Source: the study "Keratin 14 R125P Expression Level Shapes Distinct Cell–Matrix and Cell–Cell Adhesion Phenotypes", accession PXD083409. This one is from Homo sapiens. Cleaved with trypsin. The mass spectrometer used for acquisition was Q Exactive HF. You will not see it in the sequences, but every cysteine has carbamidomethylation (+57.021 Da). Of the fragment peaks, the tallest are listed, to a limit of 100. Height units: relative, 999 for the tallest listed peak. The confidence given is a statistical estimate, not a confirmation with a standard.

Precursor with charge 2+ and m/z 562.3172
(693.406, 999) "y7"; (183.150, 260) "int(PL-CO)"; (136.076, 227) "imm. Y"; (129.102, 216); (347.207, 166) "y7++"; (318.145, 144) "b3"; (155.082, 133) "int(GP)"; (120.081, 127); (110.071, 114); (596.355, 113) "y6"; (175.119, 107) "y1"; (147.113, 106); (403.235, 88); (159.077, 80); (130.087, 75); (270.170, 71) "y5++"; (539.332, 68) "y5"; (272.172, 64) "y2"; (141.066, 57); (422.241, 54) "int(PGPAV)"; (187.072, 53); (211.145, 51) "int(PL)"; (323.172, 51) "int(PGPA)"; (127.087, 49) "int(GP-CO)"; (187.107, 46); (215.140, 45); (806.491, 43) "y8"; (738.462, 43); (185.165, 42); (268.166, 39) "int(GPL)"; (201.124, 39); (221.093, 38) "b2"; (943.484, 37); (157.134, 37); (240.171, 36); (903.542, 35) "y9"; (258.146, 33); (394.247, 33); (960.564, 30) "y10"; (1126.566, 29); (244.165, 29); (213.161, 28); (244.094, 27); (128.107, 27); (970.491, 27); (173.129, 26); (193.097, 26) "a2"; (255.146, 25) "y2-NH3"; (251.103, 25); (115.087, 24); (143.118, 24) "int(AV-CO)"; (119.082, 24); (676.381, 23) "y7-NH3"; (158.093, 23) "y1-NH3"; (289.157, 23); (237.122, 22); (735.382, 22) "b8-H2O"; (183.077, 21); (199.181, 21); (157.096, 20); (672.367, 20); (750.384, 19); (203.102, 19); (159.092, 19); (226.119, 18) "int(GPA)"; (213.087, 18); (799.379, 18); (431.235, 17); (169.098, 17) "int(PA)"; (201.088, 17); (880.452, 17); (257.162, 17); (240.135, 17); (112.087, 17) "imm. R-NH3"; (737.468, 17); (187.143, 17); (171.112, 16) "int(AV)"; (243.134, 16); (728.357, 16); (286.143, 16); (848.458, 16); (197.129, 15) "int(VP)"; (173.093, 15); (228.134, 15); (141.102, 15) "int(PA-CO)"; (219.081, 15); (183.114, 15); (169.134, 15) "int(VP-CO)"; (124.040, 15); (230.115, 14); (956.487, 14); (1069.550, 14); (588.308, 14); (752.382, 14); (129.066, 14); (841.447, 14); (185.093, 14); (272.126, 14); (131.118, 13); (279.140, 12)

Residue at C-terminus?
R, that is, arginine.

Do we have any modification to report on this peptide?
Modifications to report: none.

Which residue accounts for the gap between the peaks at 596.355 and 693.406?
The distance between the peaks is 97.051, which fits the residue mass of proline (P), 97.053.

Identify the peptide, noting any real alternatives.
1) YGPLPGPAVPR (99%)

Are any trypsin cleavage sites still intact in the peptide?
None were missed.